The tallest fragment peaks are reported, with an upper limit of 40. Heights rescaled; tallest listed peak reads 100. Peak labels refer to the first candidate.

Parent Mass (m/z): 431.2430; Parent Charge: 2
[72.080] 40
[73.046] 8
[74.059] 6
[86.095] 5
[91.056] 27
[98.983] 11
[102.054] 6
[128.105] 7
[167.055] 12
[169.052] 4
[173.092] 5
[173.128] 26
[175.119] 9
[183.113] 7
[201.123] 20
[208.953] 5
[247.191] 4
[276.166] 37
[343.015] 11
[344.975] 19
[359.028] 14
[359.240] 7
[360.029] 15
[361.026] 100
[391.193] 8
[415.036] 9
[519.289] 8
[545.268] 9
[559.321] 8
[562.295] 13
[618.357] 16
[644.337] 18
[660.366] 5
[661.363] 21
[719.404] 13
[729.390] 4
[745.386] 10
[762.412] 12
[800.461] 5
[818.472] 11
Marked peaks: 175.119 y1; 276.166 y2; 391.193 y3; 562.295 y4; 661.363 y5; 762.412 y6; 201.123 b2; 545.268 y4-17; 644.337 y5-17; 745.386 y6-17; 183.113 b2-18; 173.128 a2; 72.080 imm V; 74.059 imm T
Candidate: VTVK[Carbamyl]DTR, probability 0.90
Modified residues: carbamylation on K4
Formula: C35H64N12O13
Calculated monoisotopic mass: 860.4716 Da
Mass error: -0.2 ppm
Source protein: Probable malate:quinone oxidoreductase 2 (mqo2, Q9HVF1)
Protein positions: 222-228
Species: Pseudomonas aeruginosa
Order taken from the database: none

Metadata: Sample source (organism): Pseudomonas aeruginosa BWHPSA046. Experimental condition: strain: PAO1; material: total cell lysate; extract: streptavidin enrichment of desthiobiotin-clicked proteins. Proteolytic enzyme: trypsin. Instrument used: Q Exactive Plus. Charge deconvolution was applied to those fragments whose charge was readable.